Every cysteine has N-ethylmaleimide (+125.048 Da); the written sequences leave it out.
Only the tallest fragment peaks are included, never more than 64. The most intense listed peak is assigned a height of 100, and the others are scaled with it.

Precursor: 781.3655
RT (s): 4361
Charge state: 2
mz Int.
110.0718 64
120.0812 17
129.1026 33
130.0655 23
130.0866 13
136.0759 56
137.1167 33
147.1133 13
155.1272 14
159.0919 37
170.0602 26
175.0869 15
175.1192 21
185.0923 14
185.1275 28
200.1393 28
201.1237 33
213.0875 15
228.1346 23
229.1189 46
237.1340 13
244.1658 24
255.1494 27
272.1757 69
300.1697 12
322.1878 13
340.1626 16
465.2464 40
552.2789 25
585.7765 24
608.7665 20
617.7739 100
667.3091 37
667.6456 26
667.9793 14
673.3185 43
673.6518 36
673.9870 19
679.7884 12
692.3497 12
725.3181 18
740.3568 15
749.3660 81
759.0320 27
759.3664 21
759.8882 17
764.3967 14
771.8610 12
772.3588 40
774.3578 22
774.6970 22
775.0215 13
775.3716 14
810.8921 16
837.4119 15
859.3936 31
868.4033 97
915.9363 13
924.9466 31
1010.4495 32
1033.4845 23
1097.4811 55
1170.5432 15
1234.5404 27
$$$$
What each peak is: 185.13 is y1 +R(+10), 725.32 is y5, 1010.45 is y8 +GLD, 1097.48 is y9 +S, 1234.54 is y10 +H, 617.77 is y10++, 667.31 is y11++ +V, 229.12 is b2 +DI, 465.25 is b4 +VH, 552.28 is b5 +S, 837.41 is b8 +GLD, 1033.48 is y9-CH4SO, 1170.54 is y10-CH4SO, 585.78 is y10-CH4SO++, 608.77 is y10-H2O++, 201.12 is a2, 749.37 is precursor-CH4SO++, 772.36 is precursor-H2O++, 110.07 is imm(H), 136.08 is imm(Y)
Peptide candidates:
1. DIVHSGLDYTM(ox)ER(+10) (99%)
Elemental formula: C59[13C]6H102N14[15N]4O24S; Theoretical neutral mass: 1560.7118 Da; Mass error: +3.0 ppm; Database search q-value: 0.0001; Protein: Glutamate dehydrogenase, mitochondrial (Gdh, P54385); Location: 509-521; Observed mass: 1560.716 Da; Stretches of unproven order: D1-I2, G6-D8, Y9-E12

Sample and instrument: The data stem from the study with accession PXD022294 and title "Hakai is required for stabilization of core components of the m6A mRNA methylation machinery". Sample organism: Drosophila melanogaster. Sample details: strain: S2R+; material: cells; silac mix: Hakai knockdown (heavy) vs lacZ control knockdown (light), forward. Peptides were generated by digestion with trypsin. Instrument used: Q Exactive Plus. Fragmentation used: HCD.